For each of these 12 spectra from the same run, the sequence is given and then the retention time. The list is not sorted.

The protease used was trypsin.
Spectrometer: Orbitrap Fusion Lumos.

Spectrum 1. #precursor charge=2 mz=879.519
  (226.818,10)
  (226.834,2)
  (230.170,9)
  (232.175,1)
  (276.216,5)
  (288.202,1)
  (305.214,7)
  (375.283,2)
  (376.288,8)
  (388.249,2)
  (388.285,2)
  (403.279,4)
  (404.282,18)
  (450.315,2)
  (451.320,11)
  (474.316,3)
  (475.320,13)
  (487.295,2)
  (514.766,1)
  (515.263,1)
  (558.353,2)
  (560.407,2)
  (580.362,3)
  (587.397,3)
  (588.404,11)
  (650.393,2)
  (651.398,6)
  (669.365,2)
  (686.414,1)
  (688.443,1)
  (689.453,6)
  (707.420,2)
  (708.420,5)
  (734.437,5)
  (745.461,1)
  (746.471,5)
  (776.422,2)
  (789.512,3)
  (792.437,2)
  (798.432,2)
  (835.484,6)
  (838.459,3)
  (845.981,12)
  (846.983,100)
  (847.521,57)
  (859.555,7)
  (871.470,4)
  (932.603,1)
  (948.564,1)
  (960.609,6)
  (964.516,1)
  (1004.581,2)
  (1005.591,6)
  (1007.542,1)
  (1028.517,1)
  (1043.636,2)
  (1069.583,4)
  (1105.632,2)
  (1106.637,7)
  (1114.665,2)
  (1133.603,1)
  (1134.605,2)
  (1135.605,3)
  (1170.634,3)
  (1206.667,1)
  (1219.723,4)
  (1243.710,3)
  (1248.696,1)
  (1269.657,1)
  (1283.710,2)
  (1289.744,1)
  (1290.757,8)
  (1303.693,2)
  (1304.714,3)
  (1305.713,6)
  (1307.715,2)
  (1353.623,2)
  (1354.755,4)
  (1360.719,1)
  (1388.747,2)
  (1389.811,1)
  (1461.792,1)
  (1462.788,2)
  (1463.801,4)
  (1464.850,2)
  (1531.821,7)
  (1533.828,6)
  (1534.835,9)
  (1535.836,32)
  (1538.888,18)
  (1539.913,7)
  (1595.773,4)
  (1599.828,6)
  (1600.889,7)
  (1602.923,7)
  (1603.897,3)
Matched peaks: {"451.32": "y1", "580.36": "y2", "651.40": "y3", "798.43": "y4", "1069.58": "y7", "1170.63": "y8", "1283.71": "y9", "1354.76": "y10", "404.28": "b1", "475.32": "b2", "588.40": "b3", "689.45": "b4", "746.47": "b5", "859.56": "b6", "960.61": "b7", "1307.72": "b10", "734.44": "y4-CH4SO", "835.48": "y5-CH4SO", "948.56": "y6-CH4SO", "1005.59": "y7-CH4SO", "1106.64": "y8-CH4SO", "1219.72": "y9-CH4SO", "1290.76": "y10-CH4SO", "669.37": "y10-NH3 2+", "1043.64": "b8-CH4SO", "376.29": "a1", "560.41": "a3", "932.60": "a7", "847.52": "prec-CH4SO 2+", "305.21": "whole tag"}
Suggested sequence: (+304.21)-VALTGLTM(+15.99)AEK(+304.21)
Confidence: 99%
Other contenders: none found
RT: 68.9 min

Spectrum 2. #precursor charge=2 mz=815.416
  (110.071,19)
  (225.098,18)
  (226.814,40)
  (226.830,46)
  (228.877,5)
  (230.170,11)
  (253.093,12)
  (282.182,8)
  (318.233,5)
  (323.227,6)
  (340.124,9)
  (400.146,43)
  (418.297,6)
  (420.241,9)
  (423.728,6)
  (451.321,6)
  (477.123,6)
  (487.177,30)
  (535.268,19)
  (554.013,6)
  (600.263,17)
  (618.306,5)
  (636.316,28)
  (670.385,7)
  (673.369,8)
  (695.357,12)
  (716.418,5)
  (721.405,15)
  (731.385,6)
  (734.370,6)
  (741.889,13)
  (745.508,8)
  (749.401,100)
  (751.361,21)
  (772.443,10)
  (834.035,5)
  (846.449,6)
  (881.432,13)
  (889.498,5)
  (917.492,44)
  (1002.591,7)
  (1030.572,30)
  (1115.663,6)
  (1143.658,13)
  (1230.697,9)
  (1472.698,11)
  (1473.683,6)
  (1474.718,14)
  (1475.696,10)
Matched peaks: {"400.15": "y3", "487.18": "y4", "600.26": "y5", "881.43": "y8", "420.24": "b1", "535.27": "b2", "636.32": "b3", "749.40": "b4", "846.45": "b5", "917.49": "b6", "1030.57": "b7", "1143.66": "b8", "1230.70": "b9", "741.89": "b11 2+", "618.31": "b3-H2O", "731.39": "b4-H2O", "721.41": "a4", "889.50": "a6", "1115.66": "a8", "225.10": "internal-SH", "253.09": "internal-HD", "282.18": "internal-IPA", "340.12": "internal-SHD", "110.07": "imm H"}
Suggested sequence: (+304.21)-DDTIPAIISHDE
Confidence: 99%
Other contenders: none found
RT: 68.2 min

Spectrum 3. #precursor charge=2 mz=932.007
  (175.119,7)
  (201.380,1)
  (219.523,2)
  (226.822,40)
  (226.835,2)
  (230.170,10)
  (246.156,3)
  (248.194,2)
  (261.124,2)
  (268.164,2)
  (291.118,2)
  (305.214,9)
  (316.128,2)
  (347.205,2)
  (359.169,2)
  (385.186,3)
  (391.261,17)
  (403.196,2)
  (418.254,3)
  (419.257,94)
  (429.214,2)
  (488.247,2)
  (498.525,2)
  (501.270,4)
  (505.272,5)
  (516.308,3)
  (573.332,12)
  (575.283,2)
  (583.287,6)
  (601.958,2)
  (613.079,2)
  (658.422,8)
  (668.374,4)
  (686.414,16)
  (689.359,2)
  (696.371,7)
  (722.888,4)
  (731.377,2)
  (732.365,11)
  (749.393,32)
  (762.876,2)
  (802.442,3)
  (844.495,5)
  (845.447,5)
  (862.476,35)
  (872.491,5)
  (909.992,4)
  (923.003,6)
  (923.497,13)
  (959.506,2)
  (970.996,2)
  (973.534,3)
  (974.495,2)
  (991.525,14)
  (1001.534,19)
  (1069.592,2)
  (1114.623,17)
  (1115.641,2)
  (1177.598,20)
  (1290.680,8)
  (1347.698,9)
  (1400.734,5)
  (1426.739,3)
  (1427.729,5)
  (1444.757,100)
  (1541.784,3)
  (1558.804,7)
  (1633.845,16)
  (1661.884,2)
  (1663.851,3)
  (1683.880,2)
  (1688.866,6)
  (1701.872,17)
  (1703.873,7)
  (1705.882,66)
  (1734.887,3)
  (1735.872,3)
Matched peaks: {"175.12": "y1", "246.16": "y2", "347.21": "y3", "505.27": "y5", "749.39": "y7", "862.48": "y8", "991.53": "y9", "1177.60": "y10", "1290.68": "y11", "1347.70": "y12", "1444.76": "y13", "722.89": "y13 2+", "419.26": "b1", "516.31": "b2", "573.33": "b3", "686.41": "b4", "872.49": "b5", "1001.53": "b6", "1114.62": "b7", "488.25": "y5-NH3", "731.38": "y7-H2O", "732.37": "y7-NH3", "845.45": "y8-NH3", "974.50": "y9-NH3", "1426.74": "y13-H2O", "1427.73": "y13-NH3", "391.26": "a1", "658.42": "a4", "844.50": "a5", "923.00": "prec-H2O 2+", "923.50": "prec-NH3 2+", "268.16": "internal-PGL", "316.13": "internal-WE", "403.20": "internal-PFGT", "429.21": "internal-LWE", "575.28": "internal-PFGTTA", "583.29": "internal-PGLWE", "696.37": "internal-PGLWEL", "305.21": "whole tag"}
Suggested sequence: (+304.21)-NPGLWELPFGTTAR
Confidence: 99%
Other contenders: none found
RT: 85.8 min

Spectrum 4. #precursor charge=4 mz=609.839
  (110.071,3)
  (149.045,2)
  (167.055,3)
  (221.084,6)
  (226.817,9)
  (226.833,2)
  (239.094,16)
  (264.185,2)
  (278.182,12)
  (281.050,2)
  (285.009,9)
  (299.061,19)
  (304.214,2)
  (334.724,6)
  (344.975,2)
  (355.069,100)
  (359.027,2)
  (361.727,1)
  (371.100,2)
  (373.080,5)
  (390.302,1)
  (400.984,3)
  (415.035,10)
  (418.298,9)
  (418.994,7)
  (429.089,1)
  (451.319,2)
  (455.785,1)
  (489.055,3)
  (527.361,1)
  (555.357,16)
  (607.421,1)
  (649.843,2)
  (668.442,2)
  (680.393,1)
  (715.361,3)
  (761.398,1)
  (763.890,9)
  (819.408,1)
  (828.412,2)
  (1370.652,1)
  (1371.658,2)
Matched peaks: {"607.42": "y2", "304.21": "y2 2+", "361.73": "y3 2+", "649.84": "y8 2+", "715.36": "y9 2+", "763.89": "y10 2+", "828.41": "y11 2+", "418.30": "b1", "555.36": "b2", "278.18": "b2 2+", "668.44": "b3", "334.72": "b3 2+", "455.79": "b5 2+", "819.41": "y11-H2O 2+", "390.30": "a1", "527.36": "a2", "110.07": "imm H"}
Suggested sequence: (+304.21)-LHIIEPMGFAWDDK(+304.21)R
Confidence: 99%
Other contenders: none found
RT: 81.1 min

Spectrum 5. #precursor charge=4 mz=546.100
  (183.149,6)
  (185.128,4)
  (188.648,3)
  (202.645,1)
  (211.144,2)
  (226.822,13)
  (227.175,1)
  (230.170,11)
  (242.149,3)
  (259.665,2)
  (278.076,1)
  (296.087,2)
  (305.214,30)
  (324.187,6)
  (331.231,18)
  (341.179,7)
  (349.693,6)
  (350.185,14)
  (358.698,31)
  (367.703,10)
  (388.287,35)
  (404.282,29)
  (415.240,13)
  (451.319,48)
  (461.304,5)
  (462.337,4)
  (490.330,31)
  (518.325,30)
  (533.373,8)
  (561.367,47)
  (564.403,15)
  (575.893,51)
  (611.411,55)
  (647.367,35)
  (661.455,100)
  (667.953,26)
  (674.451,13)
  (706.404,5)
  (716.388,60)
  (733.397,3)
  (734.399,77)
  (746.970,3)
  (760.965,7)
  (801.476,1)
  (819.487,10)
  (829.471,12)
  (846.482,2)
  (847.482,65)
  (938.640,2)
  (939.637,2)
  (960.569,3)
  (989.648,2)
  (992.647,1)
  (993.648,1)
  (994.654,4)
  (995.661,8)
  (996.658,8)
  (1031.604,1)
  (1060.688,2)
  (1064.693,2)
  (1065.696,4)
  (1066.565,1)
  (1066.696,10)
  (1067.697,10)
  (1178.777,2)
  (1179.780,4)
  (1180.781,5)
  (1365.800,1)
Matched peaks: {"451.32": "y1", "564.40": "y2", "661.46": "y3", "331.23": "y3 2+", "575.89": "y5 2+", "611.41": "y6 2+", "667.95": "y7 2+", "404.28": "b1", "518.33": "b2", "647.37": "b3", "734.40": "b4", "847.48": "b5", "960.57": "b6", "1031.60": "b7", "760.97": "b9 2+", "716.39": "b4-H2O", "829.47": "b5-H2O", "490.33": "a2", "706.40": "a4", "819.49": "a5", "183.15": "internal-PI-CO", "185.13": "internal-LA", "211.14": "internal-PI", "227.18": "internal-LL", "242.15": "internal-LAG", "561.37": "internal-AGK(+304.21)", "674.45": "internal-LAGK(+304.21)", "305.21": "whole tag"}
Suggested sequence: (+304.21)-VNESLLAGK(+304.21)PIK(+304.21)
Confidence: 99%
Other contenders: none found
RT: 68.5 min

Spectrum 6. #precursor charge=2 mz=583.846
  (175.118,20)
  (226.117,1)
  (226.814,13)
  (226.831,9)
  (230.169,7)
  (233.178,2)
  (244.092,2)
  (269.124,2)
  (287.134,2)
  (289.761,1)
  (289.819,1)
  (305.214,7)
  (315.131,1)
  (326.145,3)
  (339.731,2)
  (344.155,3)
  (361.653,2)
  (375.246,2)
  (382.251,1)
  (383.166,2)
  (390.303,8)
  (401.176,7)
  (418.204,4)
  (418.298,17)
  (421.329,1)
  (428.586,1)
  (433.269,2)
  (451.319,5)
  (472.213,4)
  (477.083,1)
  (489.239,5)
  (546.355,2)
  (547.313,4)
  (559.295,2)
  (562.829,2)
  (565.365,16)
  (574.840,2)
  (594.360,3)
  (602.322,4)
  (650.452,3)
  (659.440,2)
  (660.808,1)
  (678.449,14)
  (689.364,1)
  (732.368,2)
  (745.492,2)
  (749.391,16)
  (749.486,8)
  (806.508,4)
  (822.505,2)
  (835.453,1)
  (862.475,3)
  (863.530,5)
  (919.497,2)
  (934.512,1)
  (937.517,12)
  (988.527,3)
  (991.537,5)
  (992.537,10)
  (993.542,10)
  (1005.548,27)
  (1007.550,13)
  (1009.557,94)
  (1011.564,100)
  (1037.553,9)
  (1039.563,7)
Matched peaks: {"175.12": "y1", "418.20": "y4", "489.24": "y5", "602.32": "y6", "749.39": "y7", "418.30": "b1", "565.37": "b2", "678.45": "b3", "749.49": "b4", "806.51": "b5", "863.53": "b6", "287.13": "y2-NH3", "344.16": "y3-NH3", "401.18": "y4-NH3", "472.21": "y5-NH3", "732.37": "y7-NH3", "390.30": "a1", "650.45": "a3", "574.84": "prec-H2O 2+", "244.09": "internal-GGE", "315.13": "internal-AGGE", "305.21": "whole tag"}
Suggested sequence: (+304.21)-IFLAGGER
Confidence: 99%
Other contenders: none found
RT: 65.0 min

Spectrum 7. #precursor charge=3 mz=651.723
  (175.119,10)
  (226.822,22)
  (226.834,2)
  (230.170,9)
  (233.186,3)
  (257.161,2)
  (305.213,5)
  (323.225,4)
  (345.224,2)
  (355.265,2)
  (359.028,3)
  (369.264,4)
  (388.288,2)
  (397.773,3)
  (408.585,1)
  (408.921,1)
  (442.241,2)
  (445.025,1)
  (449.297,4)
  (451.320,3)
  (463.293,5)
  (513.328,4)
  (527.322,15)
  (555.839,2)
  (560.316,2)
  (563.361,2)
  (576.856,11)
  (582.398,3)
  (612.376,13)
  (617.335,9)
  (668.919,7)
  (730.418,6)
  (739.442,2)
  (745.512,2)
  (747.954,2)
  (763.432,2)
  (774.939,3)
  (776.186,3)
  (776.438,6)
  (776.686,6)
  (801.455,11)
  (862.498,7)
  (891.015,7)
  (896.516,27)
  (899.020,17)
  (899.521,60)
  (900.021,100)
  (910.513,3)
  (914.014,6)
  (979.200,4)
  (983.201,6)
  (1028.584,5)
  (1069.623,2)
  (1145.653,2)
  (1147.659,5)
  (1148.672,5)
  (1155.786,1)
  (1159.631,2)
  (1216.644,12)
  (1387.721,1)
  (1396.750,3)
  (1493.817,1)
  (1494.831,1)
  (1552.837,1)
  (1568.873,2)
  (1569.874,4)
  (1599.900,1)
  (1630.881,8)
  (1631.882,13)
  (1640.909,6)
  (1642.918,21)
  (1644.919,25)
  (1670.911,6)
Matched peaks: {"175.12": "y1", "345.22": "y3", "560.32": "y5", "617.34": "y6", "730.42": "y7", "801.46": "y8", "1028.58": "y10", "1159.63": "y11", "1216.64": "y12", "369.26": "b1 2+", "397.77": "b2 2+", "463.29": "b3 2+", "527.32": "b4 2+", "576.86": "b5 2+", "612.38": "b6 2+", "668.92": "b7 2+", "747.95": "b9 2+", "257.16": "y2-NH3", "442.24": "y4-NH3", "739.44": "b9-NH3 2+", "305.21": "whole tag"}
Suggested sequence: (+304.21)-K(+304.21)GMQVALGTNAVR
Confidence: 99%
Other contenders: none found
RT: 55.3 min

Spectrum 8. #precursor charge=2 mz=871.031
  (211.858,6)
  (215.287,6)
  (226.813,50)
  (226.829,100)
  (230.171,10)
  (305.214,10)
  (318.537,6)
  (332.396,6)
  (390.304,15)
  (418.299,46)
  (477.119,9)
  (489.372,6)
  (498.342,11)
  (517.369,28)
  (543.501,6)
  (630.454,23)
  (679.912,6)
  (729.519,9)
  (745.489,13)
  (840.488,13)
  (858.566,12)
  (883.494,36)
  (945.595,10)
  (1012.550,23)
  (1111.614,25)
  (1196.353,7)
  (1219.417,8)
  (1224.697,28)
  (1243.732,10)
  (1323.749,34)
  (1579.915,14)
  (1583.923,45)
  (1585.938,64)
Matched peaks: {"498.34": "y4", "883.49": "y8", "1012.55": "y9", "1111.61": "y10", "1224.70": "y11", "418.30": "b1", "517.37": "b2", "630.45": "b3", "729.52": "b4", "858.57": "b5", "945.60": "b6", "1243.73": "b9", "390.30": "a1", "489.37": "a2", "305.21": "whole tag"}
Suggested sequence: (+304.21)-LVLVESPSNPLLR
Confidence: 99%
Other contenders: none found
RT: 84.0 min

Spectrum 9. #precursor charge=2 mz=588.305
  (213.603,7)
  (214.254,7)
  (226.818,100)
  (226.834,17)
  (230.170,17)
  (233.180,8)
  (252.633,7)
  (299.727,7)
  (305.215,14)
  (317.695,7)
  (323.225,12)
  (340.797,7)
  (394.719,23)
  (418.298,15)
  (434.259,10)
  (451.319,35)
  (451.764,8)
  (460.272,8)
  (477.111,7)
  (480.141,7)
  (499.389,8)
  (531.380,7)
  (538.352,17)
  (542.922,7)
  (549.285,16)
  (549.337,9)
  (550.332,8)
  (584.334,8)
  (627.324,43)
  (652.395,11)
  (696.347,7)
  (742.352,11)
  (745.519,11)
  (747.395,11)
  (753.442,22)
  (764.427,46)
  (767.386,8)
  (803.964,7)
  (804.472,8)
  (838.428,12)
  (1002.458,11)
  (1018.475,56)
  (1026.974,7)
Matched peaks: {"627.32": "y5", "742.35": "y6", "434.26": "b1", "549.29": "b2", "696.35": "b3", "767.39": "b4", "838.43": "b5", "305.22": "whole tag"}
Suggested sequence: (+304.21)-EDFAAYR
Confidence: 98%
Other contenders: none found
RT: 49.1 min

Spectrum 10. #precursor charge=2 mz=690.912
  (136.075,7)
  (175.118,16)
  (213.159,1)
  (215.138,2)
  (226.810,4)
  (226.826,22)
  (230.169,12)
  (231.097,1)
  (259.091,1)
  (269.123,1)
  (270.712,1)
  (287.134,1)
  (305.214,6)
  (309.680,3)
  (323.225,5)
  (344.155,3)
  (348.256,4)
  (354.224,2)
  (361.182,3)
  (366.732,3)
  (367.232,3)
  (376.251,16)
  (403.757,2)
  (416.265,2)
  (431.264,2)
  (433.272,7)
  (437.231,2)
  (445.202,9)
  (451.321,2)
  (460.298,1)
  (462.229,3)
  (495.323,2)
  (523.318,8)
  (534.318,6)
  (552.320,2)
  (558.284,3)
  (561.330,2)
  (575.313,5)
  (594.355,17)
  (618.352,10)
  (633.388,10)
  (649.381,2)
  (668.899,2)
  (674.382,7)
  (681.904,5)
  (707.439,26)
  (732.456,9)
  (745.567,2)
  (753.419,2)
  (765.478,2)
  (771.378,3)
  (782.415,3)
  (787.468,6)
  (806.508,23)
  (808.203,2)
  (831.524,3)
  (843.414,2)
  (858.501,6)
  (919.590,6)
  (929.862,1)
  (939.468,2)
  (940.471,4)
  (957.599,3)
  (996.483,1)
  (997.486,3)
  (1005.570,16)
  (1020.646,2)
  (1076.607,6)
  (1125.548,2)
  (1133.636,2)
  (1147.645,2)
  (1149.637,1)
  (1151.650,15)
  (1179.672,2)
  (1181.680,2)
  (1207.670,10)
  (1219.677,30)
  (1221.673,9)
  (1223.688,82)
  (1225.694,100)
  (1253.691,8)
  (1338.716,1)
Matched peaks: {"175.12": "y1", "361.18": "y3", "462.23": "y4", "575.31": "y5", "674.38": "y6", "787.47": "y7", "858.50": "y8", "1005.57": "y9", "376.25": "b1", "523.32": "b2", "594.36": "b3", "707.44": "b4", "806.51": "b5", "919.59": "b6", "1020.65": "b7", "287.13": "y2-NH3", "344.16": "y3-NH3", "445.20": "y4-NH3", "558.28": "y5-NH3", "348.26": "a1", "495.32": "a2", "681.90": "prec-H2O 2+", "431.26": "internal-FAIV", "305.21": "whole tag"}
Suggested sequence: (+304.21)-AFAIVITGER
Confidence: 99%
Other contenders: none found
Likely co-fragmented peptide: (+304.21)-TQVVVLGAGPAGYSAAFR (3+, m/z 690.05): b2 534.32, b3 633.39, b4 732.46, y7 771.38, b5 831.52, y9 939.47, y10 996.48
RT: 76.1 min

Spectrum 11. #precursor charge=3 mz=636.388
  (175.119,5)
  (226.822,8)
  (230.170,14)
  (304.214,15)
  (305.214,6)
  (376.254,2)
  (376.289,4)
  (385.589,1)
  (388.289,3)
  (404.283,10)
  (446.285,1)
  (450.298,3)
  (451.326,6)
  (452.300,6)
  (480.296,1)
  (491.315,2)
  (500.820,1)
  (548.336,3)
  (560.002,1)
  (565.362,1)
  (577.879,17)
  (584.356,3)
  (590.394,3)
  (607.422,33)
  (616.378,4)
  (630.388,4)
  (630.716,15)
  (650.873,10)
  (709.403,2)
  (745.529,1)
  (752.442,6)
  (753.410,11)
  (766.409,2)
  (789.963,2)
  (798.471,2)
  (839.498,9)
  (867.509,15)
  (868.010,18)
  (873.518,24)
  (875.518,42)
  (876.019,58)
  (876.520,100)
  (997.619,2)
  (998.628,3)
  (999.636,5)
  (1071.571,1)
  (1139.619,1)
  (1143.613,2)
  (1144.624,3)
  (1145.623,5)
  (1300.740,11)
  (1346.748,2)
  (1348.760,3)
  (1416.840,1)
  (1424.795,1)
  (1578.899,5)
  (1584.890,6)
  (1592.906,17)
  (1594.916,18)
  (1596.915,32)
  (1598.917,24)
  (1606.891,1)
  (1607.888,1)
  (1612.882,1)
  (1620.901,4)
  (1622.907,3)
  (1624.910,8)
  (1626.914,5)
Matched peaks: {"175.12": "y1", "607.42": "y2", "304.21": "y2 2+", "577.88": "y4 2+", "1416.84": "y6", "752.44": "y7 2+", "404.28": "b1", "491.32": "b2", "753.41": "b4", "1300.74": "b6", "650.87": "b6 2+", "590.39": "y2-NH3", "584.36": "b5-H2O 2+", "376.29": "a1", "630.39": "prec-H2O 3+", "630.72": "prec-NH3 3+", "305.21": "whole tag"}
Suggested sequence: (+304.21)-VSFDK(+304.21)DK(+304.21)R
Confidence: 99%
Other contenders: none found
RT: 48.5 min

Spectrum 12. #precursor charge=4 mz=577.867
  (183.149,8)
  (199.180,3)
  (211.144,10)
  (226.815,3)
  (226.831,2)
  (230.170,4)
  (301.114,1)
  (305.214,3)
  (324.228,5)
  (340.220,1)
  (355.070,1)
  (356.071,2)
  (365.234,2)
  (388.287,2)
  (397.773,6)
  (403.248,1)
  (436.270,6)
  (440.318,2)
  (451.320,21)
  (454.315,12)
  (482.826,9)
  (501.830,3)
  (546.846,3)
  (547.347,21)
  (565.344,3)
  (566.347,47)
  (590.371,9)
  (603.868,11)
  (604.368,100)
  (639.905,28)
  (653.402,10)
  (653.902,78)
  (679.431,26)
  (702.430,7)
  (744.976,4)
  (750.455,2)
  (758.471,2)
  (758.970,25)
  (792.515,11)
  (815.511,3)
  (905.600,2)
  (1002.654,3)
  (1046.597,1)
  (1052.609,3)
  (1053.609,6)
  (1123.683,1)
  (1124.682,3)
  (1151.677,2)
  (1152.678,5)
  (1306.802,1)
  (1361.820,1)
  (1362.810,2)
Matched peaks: {"451.32": "y1", "566.35": "y2", "679.43": "y3", "340.22": "y3 2+", "792.52": "y4", "905.60": "y5", "1002.65": "y6", "501.83": "y6 2+", "397.77": "b2 2+", "454.32": "b3 2+", "482.83": "b4 2+", "547.35": "b5 2+", "604.37": "b6 2+", "1306.80": "b7", "653.90": "b7 2+", "702.43": "b8 2+", "758.97": "b9 2+", "815.51": "b10 2+", "750.46": "b9-NH3 2+", "183.15": "internal-PL-CO", "211.14": "internal-PL", "301.11": "internal-GEN", "324.23": "internal-PLL", "305.21": "whole tag"}
Suggested sequence: (+304.21)-GK(+304.21)LGENVPLLIDK(+304.21)
Confidence: 99%
Other contenders: none found
RT: 77.4 min